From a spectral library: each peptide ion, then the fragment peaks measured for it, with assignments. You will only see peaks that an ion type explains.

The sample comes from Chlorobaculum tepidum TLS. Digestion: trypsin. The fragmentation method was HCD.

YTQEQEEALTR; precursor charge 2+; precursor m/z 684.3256
212.103 5 internal TQ-18
230.113 25 internal TQ
237.123 32 a2
240.098 15 internal QE-18
247.107 14 b2-18
258.108 20 internal QE
259.139 5 y2-17
265.118 14 b2
276.166 25 y2
359.155 6 internal TQE
375.166 12 b3-18
389.250 20 y3
460.288 37 y4
522.218 5 b4
543.265 35 y9-18(2+)
589.330 42 y5
700.366 5 y6-18
718.373 64 y6
828.420 10 y7-18
829.405 18 y7-17
846.431 74 y7
957.461 22 y8-18
958.447 6 y8-17
975.474 100 y8
1085.519 7 y9-18
1086.508 27 y9-17
1103.532 59 y9
1204.579 16 y10
Match confidence: firm